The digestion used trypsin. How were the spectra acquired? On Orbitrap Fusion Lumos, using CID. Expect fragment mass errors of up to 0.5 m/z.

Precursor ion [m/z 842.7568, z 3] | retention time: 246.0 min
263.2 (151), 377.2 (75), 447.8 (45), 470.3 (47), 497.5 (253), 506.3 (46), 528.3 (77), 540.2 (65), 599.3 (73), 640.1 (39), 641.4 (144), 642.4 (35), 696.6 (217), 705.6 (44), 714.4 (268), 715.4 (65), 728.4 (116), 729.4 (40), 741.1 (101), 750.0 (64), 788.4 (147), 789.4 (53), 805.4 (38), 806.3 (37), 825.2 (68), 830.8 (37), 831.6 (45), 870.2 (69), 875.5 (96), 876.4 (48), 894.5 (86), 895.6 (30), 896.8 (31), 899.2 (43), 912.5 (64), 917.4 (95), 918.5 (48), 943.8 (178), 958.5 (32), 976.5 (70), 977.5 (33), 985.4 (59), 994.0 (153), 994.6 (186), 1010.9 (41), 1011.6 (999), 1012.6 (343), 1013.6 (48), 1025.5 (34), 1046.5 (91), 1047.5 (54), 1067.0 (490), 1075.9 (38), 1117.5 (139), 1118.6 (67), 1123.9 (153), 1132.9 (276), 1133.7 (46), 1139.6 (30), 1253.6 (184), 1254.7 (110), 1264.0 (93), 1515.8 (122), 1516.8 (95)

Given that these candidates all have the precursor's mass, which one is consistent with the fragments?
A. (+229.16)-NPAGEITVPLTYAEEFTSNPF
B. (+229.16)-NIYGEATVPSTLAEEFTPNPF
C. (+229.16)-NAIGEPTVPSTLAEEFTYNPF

Answer: C

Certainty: very strong, 99%
Peaks accounted for:
mz,ion
263.2,y2 +PF
377.2,y3 +N
540.2,y4 +Y
641.4,y5 +T
788.4,y6 +F
917.4,y7 +E
1046.5,y8 +E
1117.5,y9 +A
1515.8,y13
528.3,b3 +(+229.16)-NAI
714.4,b5 +GE
912.5,b7 +PT
1011.6,b8 +V
705.6,b12²⁺
741.1,b13²⁺ +A
870.2,b15²⁺ +EE
943.8,b16²⁺ +F
994.0,b17²⁺ +T
1132.9,b19²⁺ +YN
894.5,b7-H2O
696.6,b12-H2O²⁺
1067.0,b18-H2O²⁺
1123.9,b19-H2O²⁺
642.4,y5 13C
715.4,b5 13C
789.4,y6 13C
918.5,y7 13C
1012.6,b8 13C
1047.5,y8 13C
1118.6,y9 13C
1516.8,y13 13C